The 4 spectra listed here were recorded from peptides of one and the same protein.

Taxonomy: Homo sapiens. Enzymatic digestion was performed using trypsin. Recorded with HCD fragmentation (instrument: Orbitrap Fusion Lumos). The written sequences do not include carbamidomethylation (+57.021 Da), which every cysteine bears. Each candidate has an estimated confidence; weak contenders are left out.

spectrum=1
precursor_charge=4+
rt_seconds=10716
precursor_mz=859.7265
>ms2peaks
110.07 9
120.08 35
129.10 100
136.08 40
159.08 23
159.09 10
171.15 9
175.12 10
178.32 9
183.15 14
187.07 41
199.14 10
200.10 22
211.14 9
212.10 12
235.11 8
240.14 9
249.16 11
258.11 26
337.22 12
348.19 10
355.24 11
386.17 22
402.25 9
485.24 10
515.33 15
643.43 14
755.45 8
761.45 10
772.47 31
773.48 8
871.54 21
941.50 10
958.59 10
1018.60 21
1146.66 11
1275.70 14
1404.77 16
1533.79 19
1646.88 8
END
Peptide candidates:
1) DAAQVVVAGRSIFKIYAIEEEQFVEKLNLR [near certain]
Peak annotations: 120.08 Imm-F; 136.08 Imm-Y; 159.08 a2; 171.15 VV-CO internal; 175.12 y1; 187.07 b2; 199.14 VV internal; 200.10 AQ internal; 235.11 YA internal; 258.11 b3; 348.19 SIF internal; 386.17 b4; 402.25 y3; 485.24 b5; 515.33 y4; 643.43 y5; 755.45 y6-NH3; 772.47 y6; 871.54 y7; 1018.60 y8; 1146.66 y9; 1275.70 y10; 1404.77 y11; 1533.79 y12; 1646.88 y13

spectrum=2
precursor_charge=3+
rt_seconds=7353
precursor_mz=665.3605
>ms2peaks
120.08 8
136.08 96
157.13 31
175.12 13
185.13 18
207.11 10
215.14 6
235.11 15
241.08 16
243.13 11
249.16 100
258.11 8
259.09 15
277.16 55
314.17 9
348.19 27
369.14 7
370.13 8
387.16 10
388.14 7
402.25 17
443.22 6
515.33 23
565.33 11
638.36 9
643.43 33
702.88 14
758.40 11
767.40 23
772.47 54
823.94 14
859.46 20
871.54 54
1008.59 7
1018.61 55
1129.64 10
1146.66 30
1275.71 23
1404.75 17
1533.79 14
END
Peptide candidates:
1) IYAIEEEQFVEKLNLR [near certain]
Peak annotations: 120.08 Imm-F; 136.08 Imm-Y; 157.13 AI-CO internal; 175.12 y1; 185.13 AI internal; 207.11 YA-CO internal; 215.14 IE-CO internal; 235.11 YA internal; 241.08 EE-H2O internal; 243.13 IE internal; 249.16 a2; 258.11 EQ internal; 259.09 EE internal; 277.16 b2; 314.17 AIE internal; 348.19 b3; 370.13 EEE-H2O internal; 388.14 EEE internal; 402.25 y3; 443.22 AIEE internal; 515.33 y4; 565.33 y9-NH3^2; 638.36 y10^2; 643.43 y5; 702.88 y11^2; 758.40 y12-H2O^2; 767.40 y12^2; 772.47 y6; 823.94 y13^2; 859.46 y14^2; 871.54 y7; 1018.61 y8; 1129.64 y9-NH3; 1146.66 y9; 1275.71 y10; 1404.75 y11; 1533.79 y12

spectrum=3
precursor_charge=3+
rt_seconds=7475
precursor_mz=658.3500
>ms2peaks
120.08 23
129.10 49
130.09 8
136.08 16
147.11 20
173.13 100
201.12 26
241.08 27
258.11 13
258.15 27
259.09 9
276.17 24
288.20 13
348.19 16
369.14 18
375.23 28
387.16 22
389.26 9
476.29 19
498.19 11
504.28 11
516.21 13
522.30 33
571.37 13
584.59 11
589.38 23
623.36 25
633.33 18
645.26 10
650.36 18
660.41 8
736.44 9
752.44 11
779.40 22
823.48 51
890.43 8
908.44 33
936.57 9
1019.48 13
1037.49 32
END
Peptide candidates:
1) SIFKIYAIEEEQFVEK [near certain]
Peak annotations: 120.08 Imm-F; 129.10 y1-H2O; 130.09 y1-NH3; 136.08 Imm-Y; 147.11 y1; 173.13 a2; 201.12 b2; 241.08 EE-H2O internal; 258.11 EQ internal; 258.15 y2-H2O; 259.09 EE internal; 348.19 b3; 375.23 y3; 389.26 IFK internal; 476.29 b4; 504.28 y4-H2O; 522.30 y4; 571.37 b5-H2O; 589.38 b5; 633.33 y5-NH3; 650.36 y5; 752.44 b6; 779.40 y6; 823.48 b7; 890.43 y7-H2O; 908.44 y7; 936.57 b8; 1019.48 y8-H2O; 1037.49 y8

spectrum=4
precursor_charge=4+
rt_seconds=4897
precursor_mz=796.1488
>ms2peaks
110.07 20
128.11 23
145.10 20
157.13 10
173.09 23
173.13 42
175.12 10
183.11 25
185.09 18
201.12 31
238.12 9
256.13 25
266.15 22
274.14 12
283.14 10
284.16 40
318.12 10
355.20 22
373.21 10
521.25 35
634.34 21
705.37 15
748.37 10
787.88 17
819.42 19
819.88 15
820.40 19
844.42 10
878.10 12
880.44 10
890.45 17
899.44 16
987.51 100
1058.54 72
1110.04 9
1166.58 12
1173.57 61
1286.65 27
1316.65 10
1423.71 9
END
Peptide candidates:
1) VTTALGGSVLTGRTM[Oxidation]HCHLDAPANAISVCR [near certain]
Peak annotations: 110.07 Imm-H; 145.10 TA-CO internal; 173.09 TA internal; 173.13 a2; 175.12 y1; 183.11 b2-H2O; 201.12 b2; 256.13 TTA-H2O internal; 274.14 TTA internal; 283.14 PAN internal; 284.16 b3-H2O; 318.12 y2-NH3; 355.20 b4-H2O; 373.21 b4; 521.25 y4; 634.34 y5; 705.37 y6; 819.42 y7; 890.45 y8; 899.44 y25^3; 987.51 y9; 1058.54 y10; 1173.57 y11; 1286.65 y12; 1423.71 y13

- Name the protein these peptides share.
  GATOR2 complex protein WDR24 (WDR24, Q96S15).

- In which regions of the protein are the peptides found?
  VTTALGGSVLTGRTMHCHLDAPANAISVCR (7-36), DAAQVVVAGRSIFKIYAIEEEQFVEKLNLR (37-66), SIFKIYAIEEEQFVEK (47-62), IYAIEEEQFVEKLNLR (51-66).

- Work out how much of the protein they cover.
  The protein has 790 residues and they cover 60 of them (8%).